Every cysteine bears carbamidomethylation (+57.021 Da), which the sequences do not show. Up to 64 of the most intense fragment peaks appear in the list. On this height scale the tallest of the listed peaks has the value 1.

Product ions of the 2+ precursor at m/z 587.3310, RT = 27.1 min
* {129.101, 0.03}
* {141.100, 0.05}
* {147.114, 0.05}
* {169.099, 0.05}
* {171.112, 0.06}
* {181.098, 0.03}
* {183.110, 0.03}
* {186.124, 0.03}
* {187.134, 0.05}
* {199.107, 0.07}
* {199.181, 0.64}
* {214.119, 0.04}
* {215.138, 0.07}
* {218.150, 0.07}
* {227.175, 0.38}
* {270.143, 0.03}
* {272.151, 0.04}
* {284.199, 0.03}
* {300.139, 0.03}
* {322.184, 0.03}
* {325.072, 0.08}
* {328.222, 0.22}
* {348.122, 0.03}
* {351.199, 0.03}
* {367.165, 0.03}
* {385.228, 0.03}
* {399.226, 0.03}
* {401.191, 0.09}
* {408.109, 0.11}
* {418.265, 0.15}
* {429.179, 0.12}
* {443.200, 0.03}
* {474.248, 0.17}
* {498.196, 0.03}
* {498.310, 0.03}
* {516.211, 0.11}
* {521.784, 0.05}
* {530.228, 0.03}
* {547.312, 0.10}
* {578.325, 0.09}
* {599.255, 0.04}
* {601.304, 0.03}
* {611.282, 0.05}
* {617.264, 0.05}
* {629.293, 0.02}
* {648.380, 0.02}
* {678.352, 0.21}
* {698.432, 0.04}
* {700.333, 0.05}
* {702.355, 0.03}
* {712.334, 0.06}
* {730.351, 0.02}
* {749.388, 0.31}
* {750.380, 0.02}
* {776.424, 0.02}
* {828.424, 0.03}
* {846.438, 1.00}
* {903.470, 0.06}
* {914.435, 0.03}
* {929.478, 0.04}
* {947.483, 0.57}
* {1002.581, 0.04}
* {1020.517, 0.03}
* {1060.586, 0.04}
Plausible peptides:
1. LITPAMESIAK, 0.99
Modifications: none; Chemical formula: C52H92N12O16S; Calculated monoisotopic mass: 1172.6475 Da; Precursor mass error: -0.0 ppm; Matched intensity: 77%; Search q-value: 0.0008; Species: Cicer arietinum; Stretches of unproven order: S8-I9
Identified fragments:
* {129.101, 0.03} (y1-H2O)
* {141.100, 0.05} (?)
* {147.114, 0.05} (y1)
* {169.099, 0.05} (int. PA)
* {171.112, 0.06} (int. TP-CO)
* {181.098, 0.03} (int. TP-H2O)
* {183.110, 0.03} (?)
* {186.124, 0.03} (?)
* {187.134, 0.05} (?)
* {199.107, 0.07} (int. TP)
* {199.181, 0.64} (a2)
* {214.119, 0.04} (?)
* {215.138, 0.07} (int. IT)
* {218.150, 0.07} (y2)
* {227.175, 0.38} (b2)
* {270.143, 0.03} (int. TPA)
* {272.151, 0.04} (?)
* {284.199, 0.03} (?)
* {300.139, 0.03} (int. PAM)
* {322.184, 0.03} (?)
* {325.072, 0.08} (?)
* {328.222, 0.22} (b3)
* {348.122, 0.03} (int. MES)
* {351.199, 0.03} (?)
* {367.165, 0.03} (?)
* {385.228, 0.03} (?)
* {399.226, 0.03} (?)
* {401.191, 0.09} (?)
* {408.109, 0.11} (?)
* {418.265, 0.15} (y4)
* {429.179, 0.12} (int. PAME)
* {443.200, 0.03} (?)
* {474.248, 0.17} (y9++)
* {498.196, 0.03} (?)
* {498.310, 0.03} (?)
* {516.211, 0.11} (int. PAMES)
* {521.784, 0.05} (y10-H2O++)
* {530.228, 0.03} (?)
* {547.312, 0.10} (y5)
* {578.325, 0.09} (prec-H2O++)
* {599.255, 0.04} (?)
* {601.304, 0.03} (?)
* {611.282, 0.05} (?)
* {617.264, 0.05} (?)
* {629.293, 0.02} (int. PAMESI)
* {648.380, 0.02} (?)
* {678.352, 0.21} (y6)
* {698.432, 0.04} (?)
* {700.333, 0.05} (?)
* {702.355, 0.03} (?)
* {712.334, 0.06} (?)
* {730.351, 0.02} (?)
* {749.388, 0.31} (y7)
* {750.380, 0.02} (?)
* {776.424, 0.02} (?)
* {828.424, 0.03} (y8-H2O)
* {846.438, 1.00} (y8)
* {903.470, 0.06} (?)
* {914.435, 0.03} (?)
* {929.478, 0.04} (y9-H2O)
* {947.483, 0.57} (y9)
* {1002.581, 0.04} (?)
* {1020.517, 0.03} (?)
* {1060.586, 0.04} (y10)

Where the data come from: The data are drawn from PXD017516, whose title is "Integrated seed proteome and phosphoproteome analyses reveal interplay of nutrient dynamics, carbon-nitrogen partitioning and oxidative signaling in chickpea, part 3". The sample was prepared from Cicer arietinum. Phosphoproteome study of chickpea seeds across three sequential developmental phases (nutrient synthesis, accumulation and utilization), spanning the photoheterotrophic developing seed to mature and germinating seeds. TiO2-enriched phosphopeptides from each phase were analysed in triplicate. Proteolytic enzyme: trypsin. Data were collected on TripleTOF 6600.